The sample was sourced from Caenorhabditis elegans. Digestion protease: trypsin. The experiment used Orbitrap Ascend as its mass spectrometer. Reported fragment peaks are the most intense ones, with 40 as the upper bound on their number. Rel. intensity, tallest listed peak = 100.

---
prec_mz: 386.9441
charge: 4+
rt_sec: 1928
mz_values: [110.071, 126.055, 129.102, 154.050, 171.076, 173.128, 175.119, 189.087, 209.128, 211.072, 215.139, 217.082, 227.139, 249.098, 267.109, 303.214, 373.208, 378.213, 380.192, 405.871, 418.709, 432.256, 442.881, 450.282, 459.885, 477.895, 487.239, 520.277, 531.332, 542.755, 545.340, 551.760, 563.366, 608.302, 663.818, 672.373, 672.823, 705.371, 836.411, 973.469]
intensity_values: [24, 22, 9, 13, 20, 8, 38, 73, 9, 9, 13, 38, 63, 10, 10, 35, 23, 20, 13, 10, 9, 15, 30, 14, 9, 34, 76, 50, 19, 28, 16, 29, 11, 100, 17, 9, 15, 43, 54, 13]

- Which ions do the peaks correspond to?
  175.119 y1, 303.214 y2, 432.256 y3, 545.340 y4, 705.371 y5, 836.411 y6, 418.709 y6²⁺, 973.469 y7, 487.239 y7²⁺, 551.760 y8²⁺, 608.302 y9²⁺, 405.871 y9³⁺, 672.823 y10²⁺, 477.895 y11³⁺, 542.755 y8-H2O²⁺, 663.818 y10-H2O²⁺, 173.128 a2, 189.087 int SE-CO, 217.082 int SE, 249.098 int EH-H2O, 267.109 int EH, 380.192 int LEH, 110.071 immonium H

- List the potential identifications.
  LSELEHMC[+57.0215]LEKR
Confidence: 0.99